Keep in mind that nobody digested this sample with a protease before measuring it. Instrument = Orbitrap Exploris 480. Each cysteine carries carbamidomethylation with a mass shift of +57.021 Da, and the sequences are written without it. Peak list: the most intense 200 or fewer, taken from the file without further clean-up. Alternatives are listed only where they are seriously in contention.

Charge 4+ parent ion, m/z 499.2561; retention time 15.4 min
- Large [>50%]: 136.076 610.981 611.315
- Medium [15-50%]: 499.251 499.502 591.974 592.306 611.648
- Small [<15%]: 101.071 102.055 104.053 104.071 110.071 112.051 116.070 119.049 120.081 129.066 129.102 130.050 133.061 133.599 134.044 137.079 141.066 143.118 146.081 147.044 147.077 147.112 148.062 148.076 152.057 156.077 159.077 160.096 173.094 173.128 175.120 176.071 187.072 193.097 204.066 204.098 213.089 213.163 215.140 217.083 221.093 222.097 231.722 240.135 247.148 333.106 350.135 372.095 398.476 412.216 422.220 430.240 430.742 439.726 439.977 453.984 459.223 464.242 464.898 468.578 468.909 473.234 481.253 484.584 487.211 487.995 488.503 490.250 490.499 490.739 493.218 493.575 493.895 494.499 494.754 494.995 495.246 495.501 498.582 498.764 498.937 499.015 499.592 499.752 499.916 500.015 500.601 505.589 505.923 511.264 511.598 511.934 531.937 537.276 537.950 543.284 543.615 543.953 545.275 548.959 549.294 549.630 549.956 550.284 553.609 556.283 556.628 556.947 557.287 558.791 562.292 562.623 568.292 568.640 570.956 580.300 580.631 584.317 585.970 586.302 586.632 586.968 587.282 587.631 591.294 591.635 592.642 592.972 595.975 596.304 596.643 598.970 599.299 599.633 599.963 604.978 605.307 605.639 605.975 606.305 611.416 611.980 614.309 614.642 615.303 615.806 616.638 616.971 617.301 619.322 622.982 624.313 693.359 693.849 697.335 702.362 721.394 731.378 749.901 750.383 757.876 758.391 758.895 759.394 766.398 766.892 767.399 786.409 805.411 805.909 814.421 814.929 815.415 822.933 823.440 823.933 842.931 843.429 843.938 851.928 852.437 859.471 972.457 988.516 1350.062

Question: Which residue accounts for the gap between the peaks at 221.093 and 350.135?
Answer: The residue matching the gap of 129.042 is glutamate (E), residue mass 129.043.

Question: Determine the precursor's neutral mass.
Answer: Neutral mass = 4 × (m/z − 1.00728) = 1992.995 Da.

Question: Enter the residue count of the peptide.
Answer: The peptide has 16 residues.

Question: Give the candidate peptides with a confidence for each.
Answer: {"YGELQRMQEKERNKGQ": "confident, 99%"}

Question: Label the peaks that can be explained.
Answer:
m/z 147.077: y1
m/z 204.098: y2
m/z 731.378: y6
m/z 859.471: y7
m/z 430.240: y7^2
m/z 988.516: y8
m/z 558.791: y9^2
m/z 624.313: y10^2
m/z 702.362: y11^2
m/z 468.578: y11^3
m/z 766.398: y12^2
m/z 511.264: y12^3
m/z 822.933: y13^2
m/z 548.959: y13^3
m/z 591.974: y14^3
m/z 610.981: y15^3
m/z 221.093: b2
m/z 350.135: b3
m/z 616.638: b15^3
m/z 129.066: y1-18
m/z 130.050: y1-17
m/z 187.072: y2-17
m/z 615.303: y10-18^2
m/z 693.359: y11-18^2
m/z 693.849: y11-17^2
m/z 757.876: y12-17^2
m/z 814.421: y13-17^2
m/z 193.097: a2
m/z 494.995: precursor-17^4
m/z 499.251: precursor^4
m/z 101.071: imm Q
m/z 102.055: imm E
m/z 104.053: imm M
m/z 136.076: imm Y
m/z 137.079: imm Y 13C
m/z 222.097: b2 13C
m/z 430.742: y7^2 13C
m/z 468.909: y11^3 13C
m/z 495.246: precursor-17^4 13C
m/z 495.501: precursor-17^4 13C2
m/z 499.502: precursor^4 13C
m/z 499.752: precursor^4 13C2
m/z 511.598: y12^3 13C
m/z 511.934: y12^3 13C2
m/z 549.294: y13^3 13C
m/z 549.630: y13^3 13C2
m/z 592.306: y14^3 13C
m/z 592.642: y14^3 13C2
m/z 592.972: y14^3 13C3
m/z 611.315: y15^3 13C
m/z 611.648: y15^3 13C2
m/z 611.980: y15^3 13C3
m/z 615.806: y10-18^2 13C
m/z 616.971: b15^3 13C
m/z 617.301: b15^3 13C2
m/z 814.929: y13-17^2 13C
m/z 823.440: y13^2 13C

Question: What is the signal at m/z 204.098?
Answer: Peak m/z 204.098 -> y2: the last 2 residues (GQ), charge 1+.